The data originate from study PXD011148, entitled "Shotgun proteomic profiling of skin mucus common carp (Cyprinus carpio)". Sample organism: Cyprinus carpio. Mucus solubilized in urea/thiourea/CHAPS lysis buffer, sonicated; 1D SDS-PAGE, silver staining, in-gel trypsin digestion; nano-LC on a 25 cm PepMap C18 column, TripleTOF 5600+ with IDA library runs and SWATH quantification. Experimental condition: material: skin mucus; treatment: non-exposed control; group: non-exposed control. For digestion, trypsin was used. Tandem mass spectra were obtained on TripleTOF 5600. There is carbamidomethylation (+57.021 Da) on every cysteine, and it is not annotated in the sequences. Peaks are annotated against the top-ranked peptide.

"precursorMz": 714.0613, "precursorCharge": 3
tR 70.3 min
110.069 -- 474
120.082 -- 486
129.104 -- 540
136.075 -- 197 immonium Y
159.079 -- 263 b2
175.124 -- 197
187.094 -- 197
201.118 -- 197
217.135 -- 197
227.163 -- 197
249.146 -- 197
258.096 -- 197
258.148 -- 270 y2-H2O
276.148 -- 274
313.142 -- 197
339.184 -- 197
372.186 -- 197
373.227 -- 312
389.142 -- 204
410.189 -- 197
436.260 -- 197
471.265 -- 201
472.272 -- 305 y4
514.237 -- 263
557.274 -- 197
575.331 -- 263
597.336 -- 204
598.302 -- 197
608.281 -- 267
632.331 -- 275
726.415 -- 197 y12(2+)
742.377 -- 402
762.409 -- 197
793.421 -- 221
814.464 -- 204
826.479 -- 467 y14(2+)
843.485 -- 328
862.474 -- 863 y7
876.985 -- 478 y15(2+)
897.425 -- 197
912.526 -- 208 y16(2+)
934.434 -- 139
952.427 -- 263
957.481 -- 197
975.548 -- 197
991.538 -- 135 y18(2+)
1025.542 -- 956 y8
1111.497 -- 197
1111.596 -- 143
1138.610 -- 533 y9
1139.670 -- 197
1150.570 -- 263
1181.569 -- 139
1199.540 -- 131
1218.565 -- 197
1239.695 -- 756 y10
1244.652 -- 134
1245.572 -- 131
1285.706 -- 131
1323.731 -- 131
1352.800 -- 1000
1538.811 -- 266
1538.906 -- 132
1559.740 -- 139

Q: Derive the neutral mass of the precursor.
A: In daltons, 2139.162, from (m/z − 1.00728) × 3.

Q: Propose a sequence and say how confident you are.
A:
  GTGTATLSVLTLYYARPVEK 0.99